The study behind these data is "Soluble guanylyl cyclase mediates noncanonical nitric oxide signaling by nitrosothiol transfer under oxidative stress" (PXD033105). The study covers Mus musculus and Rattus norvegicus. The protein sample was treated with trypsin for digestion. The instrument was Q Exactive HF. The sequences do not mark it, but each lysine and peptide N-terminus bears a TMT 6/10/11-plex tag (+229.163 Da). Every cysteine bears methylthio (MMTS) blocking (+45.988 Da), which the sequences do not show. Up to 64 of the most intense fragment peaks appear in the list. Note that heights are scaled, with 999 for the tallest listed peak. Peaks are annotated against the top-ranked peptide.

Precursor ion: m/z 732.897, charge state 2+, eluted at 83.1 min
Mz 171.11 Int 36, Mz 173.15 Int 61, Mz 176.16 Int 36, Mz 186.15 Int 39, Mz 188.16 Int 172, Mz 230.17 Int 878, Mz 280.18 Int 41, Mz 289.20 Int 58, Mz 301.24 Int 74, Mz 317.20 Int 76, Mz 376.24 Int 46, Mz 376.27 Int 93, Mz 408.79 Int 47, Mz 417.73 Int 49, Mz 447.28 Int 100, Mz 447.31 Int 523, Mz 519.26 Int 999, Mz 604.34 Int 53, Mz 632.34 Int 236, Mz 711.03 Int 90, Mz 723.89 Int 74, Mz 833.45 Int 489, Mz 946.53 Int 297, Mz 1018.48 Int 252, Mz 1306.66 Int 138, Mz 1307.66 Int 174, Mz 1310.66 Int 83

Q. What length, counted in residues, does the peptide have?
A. 10 amino acid residues.

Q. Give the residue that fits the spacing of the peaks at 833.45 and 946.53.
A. The match is leucine or isoleucine (L/I): gap 113.08, residue mass 113.08.

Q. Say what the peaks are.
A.
m/z 519.26: b3
m/z 230.17: tag ion
m/z 447.31: y2
m/z 833.45: y6
m/z 946.53: y7
m/z 1018.48: b8
m/z 632.34: b4
m/z 376.27: y1
m/z 317.20: b1
m/z 723.89: p-H2O 2+
m/z 289.20: a1
m/z 376.24: a2

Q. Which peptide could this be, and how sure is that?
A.
- SSDIPSSDAK [99%]

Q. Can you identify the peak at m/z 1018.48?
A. The peak at m/z 1018.48 is the ion b8, which here means the first 8 residues (SSDIPSSD), charge 1+.

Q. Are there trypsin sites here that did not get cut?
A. Zero.